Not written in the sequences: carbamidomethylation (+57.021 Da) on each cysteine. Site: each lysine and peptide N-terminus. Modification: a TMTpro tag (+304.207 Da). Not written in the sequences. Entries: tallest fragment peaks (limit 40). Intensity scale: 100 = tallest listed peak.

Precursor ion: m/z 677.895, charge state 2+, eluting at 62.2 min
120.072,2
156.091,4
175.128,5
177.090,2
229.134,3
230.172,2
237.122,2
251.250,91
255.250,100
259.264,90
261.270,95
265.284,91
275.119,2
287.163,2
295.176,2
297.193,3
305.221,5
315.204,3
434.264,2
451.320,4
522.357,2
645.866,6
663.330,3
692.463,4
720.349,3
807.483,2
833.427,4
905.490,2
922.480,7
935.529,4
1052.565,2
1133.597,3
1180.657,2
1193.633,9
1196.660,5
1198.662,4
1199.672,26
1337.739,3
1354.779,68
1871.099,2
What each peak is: 451.320 y1, 692.463 y4, 807.483 y5, 434.264 b1, 663.330 b3, 1354.779 precursor
Peptide candidates:
- ENDAGLK: 85%
PTMs: only the fixed ones
Chemical formula: C46[13C]14H101N11[15N]4O19
Theoretical neutral mass: 1353.7749 Da
Bonds covered: 4 of 6
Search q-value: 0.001
Precursor neutral mass: 1353.775 Da
Order taken from the database: A4-L6

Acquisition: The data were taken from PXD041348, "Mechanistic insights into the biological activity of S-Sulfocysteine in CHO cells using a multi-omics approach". This sample is of Cricetulus griseus origin. Sample conditions: run type: fraction series; strain: CHO-K1 GS; material: cells; extract: tryptic peptides, high pH reversed-phase fraction; fraction: fraction 2. Proteins were cut into peptides with trypsin. The mass spectrometer was timsTOF Pro.